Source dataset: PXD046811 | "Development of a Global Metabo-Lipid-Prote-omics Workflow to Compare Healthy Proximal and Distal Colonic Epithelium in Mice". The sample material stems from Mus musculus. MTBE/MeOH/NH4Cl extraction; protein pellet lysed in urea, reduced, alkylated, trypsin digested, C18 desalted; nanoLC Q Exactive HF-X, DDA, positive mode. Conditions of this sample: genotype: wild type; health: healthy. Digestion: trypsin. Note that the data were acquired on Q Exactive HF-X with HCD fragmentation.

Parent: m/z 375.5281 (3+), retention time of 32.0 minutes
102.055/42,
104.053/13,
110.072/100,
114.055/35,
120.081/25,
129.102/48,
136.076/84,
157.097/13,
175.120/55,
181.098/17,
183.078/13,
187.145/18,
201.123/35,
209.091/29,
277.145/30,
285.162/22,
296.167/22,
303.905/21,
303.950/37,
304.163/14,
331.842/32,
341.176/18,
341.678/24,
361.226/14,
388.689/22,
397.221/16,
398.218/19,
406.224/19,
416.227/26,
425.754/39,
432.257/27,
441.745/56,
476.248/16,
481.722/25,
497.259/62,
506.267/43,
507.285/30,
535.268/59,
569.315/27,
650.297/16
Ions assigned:
y1 +R 175.120
y2 +E 304.163
y3 +K 432.257
y4 +H 569.315
y4++ 285.162
y6++ +EL 406.224
y7++ +A 441.745
y8++ +E 506.267
b1 +[Acetyl]-A 114.055
y6-H2O++ 397.221
y8-H2O++ 497.259
imm. E 102.055
imm. H 110.072
Candidates, best first:
  [Acetyl]-AEAELHKER: 0.99
Modified residues: acetylation on the N-terminus
Calculated monoisotopic mass: 1123.5622 Da
Intensity explained: 41%
Protein: PALM2-AKAP2 fusion protein (Pakap, O54931)
Location: 2-10
Measured neutral mass: 1123.562 Da
Order taken from the database: E4-L5